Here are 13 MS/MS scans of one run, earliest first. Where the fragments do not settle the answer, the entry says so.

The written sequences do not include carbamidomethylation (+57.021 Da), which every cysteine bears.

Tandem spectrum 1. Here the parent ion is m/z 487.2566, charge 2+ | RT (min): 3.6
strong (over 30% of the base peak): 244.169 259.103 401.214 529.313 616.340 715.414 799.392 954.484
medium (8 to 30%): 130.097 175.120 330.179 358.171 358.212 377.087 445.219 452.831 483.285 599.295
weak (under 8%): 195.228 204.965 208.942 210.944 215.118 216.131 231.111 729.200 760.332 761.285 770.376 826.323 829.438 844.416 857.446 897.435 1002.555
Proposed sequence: SGNVSKPER
ID confidence: 99%
Mass error: -0.2 ppm
Precursor neutral mass: 972.499 Da
Residues whose order the peaks leave open: S1-G2, P7-E8
What each peak is: 175.12 = y1, 231.11 = a3, 259.10 = b3, 330.18 = a4, 358.17 = b4, 358.21 = y6 2+, 401.21 = y3, 529.31 = y4, 616.34 = y5, 715.41 = y6, 799.39 = b8, 829.44 = y7

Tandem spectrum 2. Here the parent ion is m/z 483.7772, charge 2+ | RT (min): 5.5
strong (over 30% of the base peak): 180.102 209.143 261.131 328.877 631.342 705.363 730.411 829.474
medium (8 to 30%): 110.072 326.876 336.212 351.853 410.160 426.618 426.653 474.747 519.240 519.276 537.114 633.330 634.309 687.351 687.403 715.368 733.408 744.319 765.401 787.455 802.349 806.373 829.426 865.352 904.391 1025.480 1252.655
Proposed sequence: HVVLTGNAR
ID confidence: 90%
Mass error: -0.8 ppm
Precursor neutral mass: 965.540 Da
Residues whose order the peaks leave open: L4-R9
What each peak is: 110.07 = immonium H, 209.14 = a2, 631.34 = y6, 730.41 = y7, 829.47 = y8

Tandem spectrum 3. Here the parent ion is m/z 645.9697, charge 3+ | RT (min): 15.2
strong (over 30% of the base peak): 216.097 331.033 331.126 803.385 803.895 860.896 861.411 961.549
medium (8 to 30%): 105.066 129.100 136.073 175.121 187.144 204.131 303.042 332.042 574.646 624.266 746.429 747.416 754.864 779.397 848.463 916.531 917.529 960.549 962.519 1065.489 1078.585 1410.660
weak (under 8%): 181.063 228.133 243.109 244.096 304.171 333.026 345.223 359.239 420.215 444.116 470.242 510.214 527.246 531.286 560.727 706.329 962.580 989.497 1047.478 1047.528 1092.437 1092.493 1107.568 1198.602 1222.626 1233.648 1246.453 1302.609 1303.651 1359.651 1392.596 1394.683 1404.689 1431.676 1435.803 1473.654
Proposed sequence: SQDPVSFTNFSRHEER
ID confidence: 90%
Mass error: +0.1 ppm
Precursor neutral mass: 1934.887 Da
Residues whose order the peaks leave open: S1-Q2, S6-E15
What each peak is: 175.12 = y1, 216.10 = b2, 331.13 = b3, 510.21 = b5-NH3, 527.25 = b5, 754.86 = y12 2+, 803.39 = y13 2+, 860.90 = y14 2+

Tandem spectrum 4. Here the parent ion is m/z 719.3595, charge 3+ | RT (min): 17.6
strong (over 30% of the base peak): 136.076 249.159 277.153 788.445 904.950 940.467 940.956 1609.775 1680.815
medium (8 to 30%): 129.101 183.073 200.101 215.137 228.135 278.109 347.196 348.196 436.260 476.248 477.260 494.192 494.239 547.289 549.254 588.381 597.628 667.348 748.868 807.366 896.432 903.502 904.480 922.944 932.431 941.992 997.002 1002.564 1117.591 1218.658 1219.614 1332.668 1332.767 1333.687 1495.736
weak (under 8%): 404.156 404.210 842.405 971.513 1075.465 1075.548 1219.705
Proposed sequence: YLAQANYNTDVDAEKLATR
ID confidence: 99%
Mass error: +1.0 ppm
Precursor neutral mass: 2155.057 Da
Residues whose order the peaks leave open: N8-T9, D12-E14, K15-A17, T18-R19
What each peak is: 136.08 = immonium Y, 200.10 = internal AQ, 249.16 = a2, 277.15 = b2, 348.20 = b3, 476.25 = b4, 547.29 = b5, 588.38 = y5, 807.37 = b7-NH3, 896.43 = b16-H2O 2+, 903.50 = y8, 904.95 = y16 2+, 932.43 = b17-NH3 2+, 940.47 = y17 2+, 940.96 = b17 2+, 997.00 = y18 2+, 1002.56 = y9, 1117.59 = y10, 1332.67 = y12, 1495.74 = y13, 1609.78 = y14, 1680.82 = y15

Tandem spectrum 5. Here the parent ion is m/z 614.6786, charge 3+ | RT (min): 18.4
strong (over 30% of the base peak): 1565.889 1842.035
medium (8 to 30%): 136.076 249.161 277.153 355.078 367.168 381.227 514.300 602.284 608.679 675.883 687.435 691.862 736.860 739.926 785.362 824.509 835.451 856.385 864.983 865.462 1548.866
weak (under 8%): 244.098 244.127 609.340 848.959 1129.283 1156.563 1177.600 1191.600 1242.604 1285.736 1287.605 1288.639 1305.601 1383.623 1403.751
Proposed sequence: LYSQLRQEHLNLLSK
ID confidence: 99%
Mass error: -1.1 ppm
Precursor neutral mass: 1841.014 Da
Residues whose order the peaks leave open: L5-E8, L10-N11, L12-K15
What each peak is: 136.08 = immonium Y, 249.16 = a2, 277.15 = b2, 608.68 = precursor-H2O 3+, 675.88 = y11 2+, 687.44 = y6, 691.86 = b11 2+, 739.93 = y12 2+, 824.51 = y7, 864.98 = y14 2+, 1548.87 = y13-NH3, 1565.89 = y13

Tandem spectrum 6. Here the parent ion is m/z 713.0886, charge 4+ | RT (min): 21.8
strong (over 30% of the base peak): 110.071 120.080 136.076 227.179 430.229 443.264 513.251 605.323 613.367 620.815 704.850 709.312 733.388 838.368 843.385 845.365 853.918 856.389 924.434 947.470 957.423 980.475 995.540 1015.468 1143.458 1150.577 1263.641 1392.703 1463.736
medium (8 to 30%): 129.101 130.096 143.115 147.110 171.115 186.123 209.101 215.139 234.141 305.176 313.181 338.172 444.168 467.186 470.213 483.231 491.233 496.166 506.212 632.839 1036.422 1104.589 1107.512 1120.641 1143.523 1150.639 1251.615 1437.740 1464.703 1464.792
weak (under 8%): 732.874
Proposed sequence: AHEEIEFTGENEAELGLGIHNEPGEK
ID confidence: 90%
Mass error: +3.6 ppm
Precursor neutral mass: 2848.325 Da
Residues whose order the peaks leave open: A1-H2, I5-E6, G9-E10, N11-E12, E14-L15, G16-L17, G18-E22, P23-E25
What each peak is: 110.07 = immonium H, 120.08 = immonium F, 129.10 = y1-H2O, 147.11 = y1, 209.10 = b2, 430.23 = y4, 444.17 = internal ENEA, 467.19 = b4, 470.21 = b8-H2O 2+, 709.31 = b6, 838.37 = b7-H2O, 853.92 = y16 2+, 856.39 = b7, 957.42 = b8, 980.48 = y9, 1150.58 = y11, 1392.70 = y13, 1463.74 = y14

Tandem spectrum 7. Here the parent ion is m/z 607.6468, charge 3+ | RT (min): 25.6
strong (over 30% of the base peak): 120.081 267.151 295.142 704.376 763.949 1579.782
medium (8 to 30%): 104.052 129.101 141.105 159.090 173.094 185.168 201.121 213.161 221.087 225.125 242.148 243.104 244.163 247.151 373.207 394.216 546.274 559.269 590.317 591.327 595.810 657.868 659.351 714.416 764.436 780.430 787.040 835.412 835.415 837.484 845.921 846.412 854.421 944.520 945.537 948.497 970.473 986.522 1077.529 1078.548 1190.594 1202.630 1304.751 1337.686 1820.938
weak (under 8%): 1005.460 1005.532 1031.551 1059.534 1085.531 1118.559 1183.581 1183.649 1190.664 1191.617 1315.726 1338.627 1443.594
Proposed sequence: IQNQFLELMNTDAKR
ID confidence: 99%
Mass error: -3.6 ppm
Precursor neutral mass: 1819.919 Da
Residues whose order the peaks leave open: N3-Q4, T11-R15
What each peak is: 104.05 = immonium M, 120.08 = immonium F, 225.13 = b2-NH3, 242.15 = b2, 590.32 = y5, 595.81 = y10 2+, 704.38 = y6, 835.41 = y7, 845.92 = y14-NH3 2+, 854.42 = y14 2+, 948.50 = y8, 986.52 = b8, 1059.53 = y9-H2O, 1077.53 = y9, 1190.59 = y10, 1337.69 = y11, 1579.78 = y13

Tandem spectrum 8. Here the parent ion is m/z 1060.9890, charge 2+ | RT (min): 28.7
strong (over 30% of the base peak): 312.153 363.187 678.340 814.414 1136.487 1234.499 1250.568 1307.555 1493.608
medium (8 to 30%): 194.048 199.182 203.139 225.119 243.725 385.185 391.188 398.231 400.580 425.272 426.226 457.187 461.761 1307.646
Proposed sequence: QLSLWGEGNDDDISDITDK
ID confidence: 90%
Mass error: +4.2 ppm
Precursor neutral mass: 2119.963 Da
Residues whose order the peaks leave open: Q1-W5, G6-E7, G8-N9, D10-I13, S14-I16, T17-K19
What each peak is: 225.12 = b2-NH3, 312.15 = b3-NH3, 363.19 = y3, 678.34 = y6, 814.41 = b7, 1136.49 = y10, 1307.56 = y12, 1493.61 = y14

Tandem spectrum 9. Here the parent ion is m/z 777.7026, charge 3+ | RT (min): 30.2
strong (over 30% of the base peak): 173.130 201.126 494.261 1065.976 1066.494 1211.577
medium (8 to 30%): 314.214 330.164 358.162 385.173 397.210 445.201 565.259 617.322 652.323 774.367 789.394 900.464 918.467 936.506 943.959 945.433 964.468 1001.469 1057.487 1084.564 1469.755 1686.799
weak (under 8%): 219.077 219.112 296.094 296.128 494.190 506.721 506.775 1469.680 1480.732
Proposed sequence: SLEDSLFAEQQFFASHPSYK
ID confidence: 90%
Mass error: +0.2 ppm
Precursor neutral mass: 2330.086 Da
Residues whose order the peaks leave open: S1-L2, S5-L6, F7-Q10, Q11-F13, A14-H16, S18-K20
What each peak is: 173.13 = a2, 201.13 = b2, 219.11 = internal FA, 330.16 = b3, 358.16 = internal LED, 397.21 = y3, 445.20 = b4, 494.26 = y4, 774.37 = b7-H2O, 789.39 = y7, 943.96 = y16 2+, 1001.47 = y17 2+, 1057.49 = y18-NH3 2+, 1065.98 = y18 2+, 1066.49 = y9-NH3, 1211.58 = y10, 1686.80 = y14

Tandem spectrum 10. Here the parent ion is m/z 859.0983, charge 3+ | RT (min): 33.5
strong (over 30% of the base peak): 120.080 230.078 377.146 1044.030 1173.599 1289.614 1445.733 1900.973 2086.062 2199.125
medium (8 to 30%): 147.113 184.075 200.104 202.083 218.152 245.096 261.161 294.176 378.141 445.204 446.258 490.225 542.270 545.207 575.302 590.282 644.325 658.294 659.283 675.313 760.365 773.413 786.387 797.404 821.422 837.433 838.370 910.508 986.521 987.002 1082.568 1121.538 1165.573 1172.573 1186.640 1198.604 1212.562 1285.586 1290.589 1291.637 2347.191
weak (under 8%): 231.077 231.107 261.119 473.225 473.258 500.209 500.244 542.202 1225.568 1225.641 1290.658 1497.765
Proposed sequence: NDFLNALNEVRPAFGVNEEDLAK
ID confidence: 99%
Mass error: +0.6 ppm
Precursor neutral mass: 2574.273 Da
Residues whose order the peaks leave open: N1-D2, L7-N8, E9-V10, P12-A13, F14-E18, D20-L21
What each peak is: 120.08 = immonium F, 147.11 = y1, 202.08 = a2, 218.15 = y2, 230.08 = b2, 261.16 = internal FL, 377.15 = b3, 446.26 = y4, 490.23 = b4, 575.30 = y5, 658.29 = b6-NH3, 675.31 = b6, 837.43 = y15 2+, 986.52 = y18 2+, 1121.54 = y10, 1173.60 = y21 2+, 1289.61 = y12, 1445.73 = y13, 1900.97 = y17, 2086.06 = y19, 2199.13 = y20

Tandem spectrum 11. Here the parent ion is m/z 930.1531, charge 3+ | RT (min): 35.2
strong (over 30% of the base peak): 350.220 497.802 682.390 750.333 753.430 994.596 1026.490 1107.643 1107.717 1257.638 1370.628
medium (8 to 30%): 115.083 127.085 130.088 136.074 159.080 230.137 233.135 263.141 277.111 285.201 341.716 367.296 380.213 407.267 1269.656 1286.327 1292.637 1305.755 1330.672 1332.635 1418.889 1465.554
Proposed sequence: RVGANALAQLLPTLQESLYSSDQDAK
ID confidence: 90%
Mass error: -1.0 ppm
Precursor neutral mass: 2787.437 Da
Residues whose order the peaks leave open: R1-L7, Q9-L10, P12-T13, Q15-S17, L18-Y19, S20-K26
What each peak is: 130.09 = y1-NH3, 136.07 = immonium Y, 285.20 = a3, 497.80 = b10 2+, 682.39 = b7, 750.33 = y7, 753.43 = b8, 994.60 = b10, 1026.49 = y9, 1107.64 = b11, 1305.76 = b13, 1370.63 = y12, 1418.89 = b14

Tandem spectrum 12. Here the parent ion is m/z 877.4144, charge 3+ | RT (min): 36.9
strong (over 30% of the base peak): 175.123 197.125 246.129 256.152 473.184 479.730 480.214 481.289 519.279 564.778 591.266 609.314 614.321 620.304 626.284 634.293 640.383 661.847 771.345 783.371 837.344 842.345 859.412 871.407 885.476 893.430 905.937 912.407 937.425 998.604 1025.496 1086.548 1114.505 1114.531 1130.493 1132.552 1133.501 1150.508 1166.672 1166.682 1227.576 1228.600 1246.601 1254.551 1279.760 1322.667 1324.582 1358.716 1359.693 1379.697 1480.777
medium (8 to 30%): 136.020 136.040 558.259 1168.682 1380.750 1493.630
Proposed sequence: VNSKDCPWYTGPSLLEYLDNMK
ID confidence: 90%
Mass error: +0.8 ppm
Precursor neutral mass: 2629.221 Da
Residues whose order the peaks leave open: V1-Y9, P12-L14, L18-K22
What each peak is: 519.28 = internal LLEY, 620.30 = y5, 626.28 = b10 2+, 661.85 = y11 2+, 783.37 = y6, 871.41 = precursor-H2O 3+, 912.41 = y7, 1025.50 = y8, 1150.51 = b9, 1322.67 = y11, 1379.70 = y12

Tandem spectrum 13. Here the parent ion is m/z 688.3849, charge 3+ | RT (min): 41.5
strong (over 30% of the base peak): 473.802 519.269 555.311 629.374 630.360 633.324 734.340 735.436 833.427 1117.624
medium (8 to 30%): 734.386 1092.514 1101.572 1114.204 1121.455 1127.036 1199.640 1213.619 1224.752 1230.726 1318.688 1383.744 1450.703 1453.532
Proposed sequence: LSQYLEVLGDPIASVIAFK
ID confidence: 60%
Precursor neutral mass: 2062.133 Da
What each peak is: 734.39 = b6, 735.44 = y7, 833.43 = b7, 1117.62 = y11, 1230.73 = y12

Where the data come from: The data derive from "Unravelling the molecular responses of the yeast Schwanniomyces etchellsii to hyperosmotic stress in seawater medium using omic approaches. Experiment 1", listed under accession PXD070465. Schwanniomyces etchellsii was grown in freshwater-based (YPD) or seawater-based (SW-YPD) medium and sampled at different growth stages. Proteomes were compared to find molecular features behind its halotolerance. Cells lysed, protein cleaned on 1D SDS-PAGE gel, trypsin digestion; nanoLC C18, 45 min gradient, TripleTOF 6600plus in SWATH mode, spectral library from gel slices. Conditions of this sample: organism: Schwanniomyces etchellsii; strain: CECT 11406; material: yeast cells. Protein cleavage by trypsin. Data were collected on TripleTOF 6600+.